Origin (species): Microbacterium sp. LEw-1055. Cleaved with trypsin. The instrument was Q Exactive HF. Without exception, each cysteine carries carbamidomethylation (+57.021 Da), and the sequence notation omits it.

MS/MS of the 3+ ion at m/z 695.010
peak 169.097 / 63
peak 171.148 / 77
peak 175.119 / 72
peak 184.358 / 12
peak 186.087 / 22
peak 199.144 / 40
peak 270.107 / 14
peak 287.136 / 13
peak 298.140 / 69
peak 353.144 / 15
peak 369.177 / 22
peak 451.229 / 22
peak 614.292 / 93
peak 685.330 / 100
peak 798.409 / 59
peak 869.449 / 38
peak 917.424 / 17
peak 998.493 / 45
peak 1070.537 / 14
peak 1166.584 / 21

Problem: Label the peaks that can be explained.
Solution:
  169.097 int(PA)
  171.148 a2
  175.119 y1
  186.087 int(GQ)
  199.144 b2
  270.107 int(PDG)
  287.136 y2-NH3
  298.140 int(PAE)
  369.177 int(PAEA)
  451.229 y3
  614.292 y4
  685.330 y5
  798.409 y6
  869.449 y7
  998.493 y8
  1166.584 y10

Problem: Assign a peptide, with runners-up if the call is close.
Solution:
#1 VVGQYPDGTPAEALAYFER, 99%